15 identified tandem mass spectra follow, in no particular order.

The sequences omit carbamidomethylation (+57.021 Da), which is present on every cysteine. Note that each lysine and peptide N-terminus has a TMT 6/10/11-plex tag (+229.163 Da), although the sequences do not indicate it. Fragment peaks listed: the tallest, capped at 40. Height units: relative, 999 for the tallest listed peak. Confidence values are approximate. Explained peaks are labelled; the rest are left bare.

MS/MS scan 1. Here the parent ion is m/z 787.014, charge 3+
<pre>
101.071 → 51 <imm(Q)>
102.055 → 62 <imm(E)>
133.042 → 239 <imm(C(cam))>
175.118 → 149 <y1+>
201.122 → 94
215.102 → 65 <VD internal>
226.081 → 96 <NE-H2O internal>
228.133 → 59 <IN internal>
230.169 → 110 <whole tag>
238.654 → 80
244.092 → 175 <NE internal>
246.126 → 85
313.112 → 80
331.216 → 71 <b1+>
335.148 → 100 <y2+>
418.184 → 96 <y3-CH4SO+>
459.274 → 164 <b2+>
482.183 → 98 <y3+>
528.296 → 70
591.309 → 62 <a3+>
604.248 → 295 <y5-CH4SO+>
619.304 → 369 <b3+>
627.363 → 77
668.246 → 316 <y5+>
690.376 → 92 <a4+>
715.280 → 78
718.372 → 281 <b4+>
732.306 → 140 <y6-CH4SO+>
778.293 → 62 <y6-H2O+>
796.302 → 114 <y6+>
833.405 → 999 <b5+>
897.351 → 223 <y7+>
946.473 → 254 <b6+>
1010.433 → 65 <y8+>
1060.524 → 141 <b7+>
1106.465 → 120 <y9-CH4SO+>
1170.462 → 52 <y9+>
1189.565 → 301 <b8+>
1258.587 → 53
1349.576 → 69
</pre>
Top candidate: TQCVDINECLTQGEM(ox)CR
Probability correct: 0.99
Cleavages seen: 15 of 16
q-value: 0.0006
Order not shown by the fragments: G13-E14

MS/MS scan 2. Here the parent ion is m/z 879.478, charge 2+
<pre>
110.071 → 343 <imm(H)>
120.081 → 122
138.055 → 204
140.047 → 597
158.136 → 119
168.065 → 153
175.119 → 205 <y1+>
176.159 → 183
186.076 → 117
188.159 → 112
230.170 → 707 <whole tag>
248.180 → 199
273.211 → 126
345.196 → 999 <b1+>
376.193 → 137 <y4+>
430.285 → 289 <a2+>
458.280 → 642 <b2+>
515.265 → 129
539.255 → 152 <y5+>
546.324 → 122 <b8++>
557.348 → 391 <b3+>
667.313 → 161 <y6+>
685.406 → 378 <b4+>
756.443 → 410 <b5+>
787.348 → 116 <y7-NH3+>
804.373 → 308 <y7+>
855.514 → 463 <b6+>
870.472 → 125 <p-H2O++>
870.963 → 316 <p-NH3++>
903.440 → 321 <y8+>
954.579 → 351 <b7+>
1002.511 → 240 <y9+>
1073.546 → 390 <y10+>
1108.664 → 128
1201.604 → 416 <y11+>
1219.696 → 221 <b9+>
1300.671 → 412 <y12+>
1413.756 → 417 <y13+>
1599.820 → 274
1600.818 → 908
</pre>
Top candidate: DIVQAVVHQYGSGR
Probability correct: 0.99
Cleavages seen: 11 of 13
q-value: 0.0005
Order not shown by the fragments: G11-G13

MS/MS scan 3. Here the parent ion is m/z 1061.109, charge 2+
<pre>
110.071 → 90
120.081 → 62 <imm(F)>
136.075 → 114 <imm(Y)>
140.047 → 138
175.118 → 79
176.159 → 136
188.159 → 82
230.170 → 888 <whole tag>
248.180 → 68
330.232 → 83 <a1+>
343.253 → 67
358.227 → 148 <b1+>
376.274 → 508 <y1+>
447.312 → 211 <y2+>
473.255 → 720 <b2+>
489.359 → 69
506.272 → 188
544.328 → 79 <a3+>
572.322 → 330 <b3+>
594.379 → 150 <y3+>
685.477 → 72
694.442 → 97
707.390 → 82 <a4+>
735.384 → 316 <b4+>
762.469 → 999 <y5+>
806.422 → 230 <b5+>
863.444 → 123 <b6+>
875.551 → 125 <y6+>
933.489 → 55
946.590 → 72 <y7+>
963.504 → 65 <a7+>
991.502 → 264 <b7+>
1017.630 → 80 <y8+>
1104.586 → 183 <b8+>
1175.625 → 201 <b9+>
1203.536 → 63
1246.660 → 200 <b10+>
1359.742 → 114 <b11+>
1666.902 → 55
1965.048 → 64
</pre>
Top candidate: QDVYAGQLAAIPAFAK
Probability correct: 0.99
Cleavages seen: 14 of 15
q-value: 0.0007
Order not shown by the fragments: P12-A13

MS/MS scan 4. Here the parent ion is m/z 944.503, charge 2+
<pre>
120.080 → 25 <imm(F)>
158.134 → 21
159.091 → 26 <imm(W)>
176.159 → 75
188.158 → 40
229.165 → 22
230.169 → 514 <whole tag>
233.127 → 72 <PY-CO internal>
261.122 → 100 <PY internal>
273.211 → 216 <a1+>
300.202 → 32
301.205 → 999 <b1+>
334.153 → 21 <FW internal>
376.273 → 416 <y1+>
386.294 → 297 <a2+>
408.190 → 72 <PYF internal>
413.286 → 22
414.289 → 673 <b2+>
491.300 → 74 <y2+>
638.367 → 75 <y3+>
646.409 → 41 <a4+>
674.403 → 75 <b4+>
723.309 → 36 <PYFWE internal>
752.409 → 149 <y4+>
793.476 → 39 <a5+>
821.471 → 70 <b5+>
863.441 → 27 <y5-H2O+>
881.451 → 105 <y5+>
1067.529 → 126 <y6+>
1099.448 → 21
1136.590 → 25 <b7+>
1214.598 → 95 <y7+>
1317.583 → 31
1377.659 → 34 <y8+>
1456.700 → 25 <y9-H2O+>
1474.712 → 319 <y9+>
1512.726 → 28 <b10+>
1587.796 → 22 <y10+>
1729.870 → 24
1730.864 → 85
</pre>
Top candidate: AIPYFWENFDK
Probability correct: 0.99
Cleavages seen: 10 of 10
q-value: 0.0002
Order not shown by the fragments: none

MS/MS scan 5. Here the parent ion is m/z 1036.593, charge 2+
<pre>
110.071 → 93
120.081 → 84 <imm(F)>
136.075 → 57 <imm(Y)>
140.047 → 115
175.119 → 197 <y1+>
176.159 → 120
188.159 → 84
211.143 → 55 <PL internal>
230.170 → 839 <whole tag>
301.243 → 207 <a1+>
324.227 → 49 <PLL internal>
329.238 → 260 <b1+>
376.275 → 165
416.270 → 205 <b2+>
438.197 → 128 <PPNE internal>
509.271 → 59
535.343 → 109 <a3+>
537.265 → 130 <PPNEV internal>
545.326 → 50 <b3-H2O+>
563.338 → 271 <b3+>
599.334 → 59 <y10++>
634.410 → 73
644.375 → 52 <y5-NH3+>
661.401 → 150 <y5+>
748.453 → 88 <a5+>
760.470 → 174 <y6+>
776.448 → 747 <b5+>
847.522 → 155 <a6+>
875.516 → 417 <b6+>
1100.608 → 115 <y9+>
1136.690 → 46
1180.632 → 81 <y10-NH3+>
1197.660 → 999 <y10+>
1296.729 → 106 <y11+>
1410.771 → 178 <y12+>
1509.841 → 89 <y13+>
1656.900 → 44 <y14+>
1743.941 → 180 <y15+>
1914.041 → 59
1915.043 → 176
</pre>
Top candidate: VSFVNVPPNEVPLLYR
Probability correct: 0.99
Cleavages seen: 10 of 15
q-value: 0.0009
Order not shown by the fragments: P8-E10, P12-Y15

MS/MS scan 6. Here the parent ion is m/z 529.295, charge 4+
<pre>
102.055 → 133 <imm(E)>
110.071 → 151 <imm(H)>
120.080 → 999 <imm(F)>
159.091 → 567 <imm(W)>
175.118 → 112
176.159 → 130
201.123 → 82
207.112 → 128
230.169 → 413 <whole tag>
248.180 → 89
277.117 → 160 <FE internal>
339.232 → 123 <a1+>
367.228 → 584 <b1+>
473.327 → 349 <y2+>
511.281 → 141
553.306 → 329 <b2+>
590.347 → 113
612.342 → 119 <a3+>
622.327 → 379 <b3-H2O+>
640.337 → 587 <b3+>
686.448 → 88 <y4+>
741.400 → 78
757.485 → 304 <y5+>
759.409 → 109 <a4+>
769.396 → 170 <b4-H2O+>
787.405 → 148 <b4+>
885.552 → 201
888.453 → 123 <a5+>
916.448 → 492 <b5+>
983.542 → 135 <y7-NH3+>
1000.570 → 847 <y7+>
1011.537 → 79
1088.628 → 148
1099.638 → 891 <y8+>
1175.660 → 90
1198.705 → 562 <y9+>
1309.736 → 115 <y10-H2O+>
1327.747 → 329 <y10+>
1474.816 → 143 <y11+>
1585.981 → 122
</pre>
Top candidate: HWSFEVVNEAGRPK
Probability correct: 0.99
Cleavages seen: 10 of 13
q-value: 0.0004
Order not shown by the fragments: N8-E9, G11-R12, P13-K14

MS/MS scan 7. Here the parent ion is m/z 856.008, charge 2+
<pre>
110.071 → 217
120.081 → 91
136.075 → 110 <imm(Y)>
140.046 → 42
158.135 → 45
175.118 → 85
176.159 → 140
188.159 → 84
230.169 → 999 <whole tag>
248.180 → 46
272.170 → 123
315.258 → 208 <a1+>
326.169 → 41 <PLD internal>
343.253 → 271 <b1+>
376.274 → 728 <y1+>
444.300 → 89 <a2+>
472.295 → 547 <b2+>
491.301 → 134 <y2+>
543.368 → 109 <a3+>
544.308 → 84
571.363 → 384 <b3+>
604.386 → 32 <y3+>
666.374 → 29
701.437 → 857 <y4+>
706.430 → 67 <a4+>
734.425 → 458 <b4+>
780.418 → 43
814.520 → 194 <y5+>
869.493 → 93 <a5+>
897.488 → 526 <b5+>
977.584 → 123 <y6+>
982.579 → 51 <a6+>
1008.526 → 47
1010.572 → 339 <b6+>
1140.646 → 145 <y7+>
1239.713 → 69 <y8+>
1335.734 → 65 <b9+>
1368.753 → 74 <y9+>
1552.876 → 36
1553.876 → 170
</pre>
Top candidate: IEVYYLPLDK
Probability correct: 0.99
Cleavages seen: 9 of 9
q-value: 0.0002
Order not shown by the fragments: none

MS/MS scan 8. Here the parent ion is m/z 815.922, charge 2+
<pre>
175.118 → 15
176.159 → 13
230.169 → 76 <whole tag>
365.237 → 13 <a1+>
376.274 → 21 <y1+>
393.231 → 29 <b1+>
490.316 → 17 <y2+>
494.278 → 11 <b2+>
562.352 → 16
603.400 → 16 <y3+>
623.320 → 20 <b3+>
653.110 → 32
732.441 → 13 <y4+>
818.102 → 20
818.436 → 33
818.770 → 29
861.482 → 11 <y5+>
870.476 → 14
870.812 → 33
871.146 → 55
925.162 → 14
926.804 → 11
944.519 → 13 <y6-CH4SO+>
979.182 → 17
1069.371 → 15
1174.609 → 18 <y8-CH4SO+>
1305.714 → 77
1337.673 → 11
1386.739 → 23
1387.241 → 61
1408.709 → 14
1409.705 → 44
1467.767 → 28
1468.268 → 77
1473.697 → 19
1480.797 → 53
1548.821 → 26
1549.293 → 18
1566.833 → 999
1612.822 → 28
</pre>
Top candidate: YTEM(ox)EELNK
Probability correct: 0.90
Cleavages seen: 8 of 8
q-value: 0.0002
Order not shown by the fragments: none

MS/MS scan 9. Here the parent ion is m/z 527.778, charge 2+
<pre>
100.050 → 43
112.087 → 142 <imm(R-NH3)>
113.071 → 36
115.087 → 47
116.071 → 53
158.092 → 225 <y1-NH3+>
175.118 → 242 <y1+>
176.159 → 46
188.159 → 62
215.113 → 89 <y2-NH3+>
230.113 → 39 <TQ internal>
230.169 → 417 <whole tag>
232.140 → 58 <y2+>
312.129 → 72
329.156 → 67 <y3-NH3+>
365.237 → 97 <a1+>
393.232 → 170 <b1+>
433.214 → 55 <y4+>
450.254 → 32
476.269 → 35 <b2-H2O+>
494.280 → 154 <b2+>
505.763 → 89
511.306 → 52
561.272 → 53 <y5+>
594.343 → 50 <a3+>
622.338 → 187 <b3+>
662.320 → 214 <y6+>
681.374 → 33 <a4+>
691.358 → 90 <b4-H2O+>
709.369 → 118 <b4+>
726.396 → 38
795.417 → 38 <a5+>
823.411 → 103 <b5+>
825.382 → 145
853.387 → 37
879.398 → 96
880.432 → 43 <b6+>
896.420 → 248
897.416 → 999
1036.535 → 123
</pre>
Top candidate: YTQSNGR
Probability correct: 0.99
Cleavages seen: 6 of 6
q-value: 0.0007
Order not shown by the fragments: none

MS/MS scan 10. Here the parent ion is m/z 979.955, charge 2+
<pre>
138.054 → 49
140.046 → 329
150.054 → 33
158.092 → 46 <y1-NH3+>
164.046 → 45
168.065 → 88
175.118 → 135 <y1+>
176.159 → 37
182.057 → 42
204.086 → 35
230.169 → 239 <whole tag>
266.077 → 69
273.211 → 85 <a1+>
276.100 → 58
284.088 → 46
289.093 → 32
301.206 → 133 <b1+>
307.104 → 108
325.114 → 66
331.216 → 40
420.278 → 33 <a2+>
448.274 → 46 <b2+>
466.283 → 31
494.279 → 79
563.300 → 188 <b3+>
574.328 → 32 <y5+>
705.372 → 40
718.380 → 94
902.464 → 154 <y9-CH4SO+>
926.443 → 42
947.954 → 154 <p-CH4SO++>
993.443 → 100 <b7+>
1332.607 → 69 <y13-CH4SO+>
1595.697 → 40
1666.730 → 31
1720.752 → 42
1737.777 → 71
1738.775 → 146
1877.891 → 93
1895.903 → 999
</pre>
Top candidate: AFDNNSDGTM(ox)SSAQLR
Probability correct: 0.90
Cleavages seen: 6 of 15
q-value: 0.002
Order not shown by the fragments: N4-D7, G8-S11, S12-L15

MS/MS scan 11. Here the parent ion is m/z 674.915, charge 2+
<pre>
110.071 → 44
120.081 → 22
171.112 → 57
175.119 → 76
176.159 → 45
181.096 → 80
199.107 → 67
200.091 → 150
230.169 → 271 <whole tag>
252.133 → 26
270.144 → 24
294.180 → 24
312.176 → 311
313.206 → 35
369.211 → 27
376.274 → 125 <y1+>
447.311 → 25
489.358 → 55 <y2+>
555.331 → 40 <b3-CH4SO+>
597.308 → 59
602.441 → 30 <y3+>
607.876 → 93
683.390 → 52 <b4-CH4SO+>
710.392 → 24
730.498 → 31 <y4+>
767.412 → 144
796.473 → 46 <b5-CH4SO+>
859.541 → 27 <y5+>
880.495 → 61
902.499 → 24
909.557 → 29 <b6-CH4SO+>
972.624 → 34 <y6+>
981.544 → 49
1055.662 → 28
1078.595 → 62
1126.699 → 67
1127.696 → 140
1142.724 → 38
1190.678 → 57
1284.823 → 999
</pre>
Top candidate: M(ox)LEQIIK
Probability correct: 0.90
Cleavages seen: 6 of 6
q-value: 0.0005
Order not shown by the fragments: none

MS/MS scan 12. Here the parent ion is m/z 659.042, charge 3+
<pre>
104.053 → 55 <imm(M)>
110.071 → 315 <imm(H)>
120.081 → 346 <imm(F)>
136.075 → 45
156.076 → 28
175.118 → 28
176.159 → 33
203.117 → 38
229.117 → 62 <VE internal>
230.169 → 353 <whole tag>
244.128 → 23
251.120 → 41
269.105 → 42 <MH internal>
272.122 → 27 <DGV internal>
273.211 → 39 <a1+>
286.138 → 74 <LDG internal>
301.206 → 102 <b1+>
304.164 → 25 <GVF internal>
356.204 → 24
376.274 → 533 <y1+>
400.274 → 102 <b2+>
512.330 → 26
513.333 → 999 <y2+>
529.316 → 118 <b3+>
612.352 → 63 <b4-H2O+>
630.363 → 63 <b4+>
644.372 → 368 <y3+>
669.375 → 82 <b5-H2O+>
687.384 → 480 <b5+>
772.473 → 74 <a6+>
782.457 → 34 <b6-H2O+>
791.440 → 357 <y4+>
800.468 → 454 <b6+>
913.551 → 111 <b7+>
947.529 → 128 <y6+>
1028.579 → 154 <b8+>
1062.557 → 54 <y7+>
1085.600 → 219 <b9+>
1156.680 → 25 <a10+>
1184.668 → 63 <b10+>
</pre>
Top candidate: AVETGLLDGVFMHK
Probability correct: 0.99
Cleavages seen: 13 of 13
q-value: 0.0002
Order not shown by the fragments: none

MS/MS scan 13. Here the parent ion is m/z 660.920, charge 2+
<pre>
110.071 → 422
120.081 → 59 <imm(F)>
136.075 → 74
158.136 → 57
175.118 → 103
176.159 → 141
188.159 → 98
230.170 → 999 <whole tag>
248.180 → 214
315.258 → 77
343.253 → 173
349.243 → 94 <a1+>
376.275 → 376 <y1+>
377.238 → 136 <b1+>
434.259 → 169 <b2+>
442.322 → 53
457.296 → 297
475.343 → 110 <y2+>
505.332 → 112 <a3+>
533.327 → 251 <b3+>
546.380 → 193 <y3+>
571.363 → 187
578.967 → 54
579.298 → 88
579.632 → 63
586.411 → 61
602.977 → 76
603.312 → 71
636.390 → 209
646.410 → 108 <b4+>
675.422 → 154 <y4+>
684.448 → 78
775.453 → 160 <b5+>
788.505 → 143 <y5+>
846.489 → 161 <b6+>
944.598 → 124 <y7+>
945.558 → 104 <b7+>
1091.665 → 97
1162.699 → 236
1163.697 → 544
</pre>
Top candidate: FGVIEAVK
Probability correct: 0.99
Cleavages seen: 7 of 7
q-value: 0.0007
Order not shown by the fragments: none

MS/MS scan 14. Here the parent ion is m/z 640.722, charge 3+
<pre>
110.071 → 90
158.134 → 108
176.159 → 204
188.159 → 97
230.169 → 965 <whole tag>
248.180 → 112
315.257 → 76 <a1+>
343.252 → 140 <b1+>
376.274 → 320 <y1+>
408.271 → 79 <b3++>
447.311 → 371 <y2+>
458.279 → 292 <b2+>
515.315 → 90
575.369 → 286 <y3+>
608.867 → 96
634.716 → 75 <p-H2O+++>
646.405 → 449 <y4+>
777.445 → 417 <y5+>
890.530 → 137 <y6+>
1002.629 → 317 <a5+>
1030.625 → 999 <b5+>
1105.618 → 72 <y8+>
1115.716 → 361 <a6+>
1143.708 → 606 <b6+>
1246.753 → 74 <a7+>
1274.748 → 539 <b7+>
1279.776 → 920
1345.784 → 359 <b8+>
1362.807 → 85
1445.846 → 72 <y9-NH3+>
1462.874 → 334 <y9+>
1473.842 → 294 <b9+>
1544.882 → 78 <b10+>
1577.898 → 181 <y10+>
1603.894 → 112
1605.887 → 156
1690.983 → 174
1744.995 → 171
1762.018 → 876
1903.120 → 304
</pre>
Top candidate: IDKSQIMAQAK
Probability correct: 0.99
Cleavages seen: 9 of 10
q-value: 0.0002
Order not shown by the fragments: S4-Q5

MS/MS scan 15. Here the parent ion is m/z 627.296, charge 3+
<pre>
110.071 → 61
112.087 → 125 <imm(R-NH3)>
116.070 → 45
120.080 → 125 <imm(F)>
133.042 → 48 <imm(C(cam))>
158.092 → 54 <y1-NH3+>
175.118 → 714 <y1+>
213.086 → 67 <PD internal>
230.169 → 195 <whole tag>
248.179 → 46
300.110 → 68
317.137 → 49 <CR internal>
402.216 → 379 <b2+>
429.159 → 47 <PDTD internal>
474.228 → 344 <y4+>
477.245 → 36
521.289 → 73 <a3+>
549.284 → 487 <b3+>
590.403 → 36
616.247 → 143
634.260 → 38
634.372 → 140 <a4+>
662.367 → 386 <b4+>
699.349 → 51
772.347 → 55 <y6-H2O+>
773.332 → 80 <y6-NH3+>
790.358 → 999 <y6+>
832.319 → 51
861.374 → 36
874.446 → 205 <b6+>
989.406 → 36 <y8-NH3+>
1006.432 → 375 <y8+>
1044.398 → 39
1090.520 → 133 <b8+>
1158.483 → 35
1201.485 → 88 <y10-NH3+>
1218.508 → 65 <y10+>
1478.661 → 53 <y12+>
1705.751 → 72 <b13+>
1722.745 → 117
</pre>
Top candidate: GDFLPDTDCRPSDR
Probability correct: 0.99
Cleavages seen: 7 of 13
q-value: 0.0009
Order not shown by the fragments: G1-D2, P5-D6, T7-D8, C9-R10, P11-D13

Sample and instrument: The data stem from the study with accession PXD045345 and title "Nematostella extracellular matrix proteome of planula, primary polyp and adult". Origin (species): Nematostella vectensis. The peptides come from proteins digested with trypsin. Acquired on Q Exactive.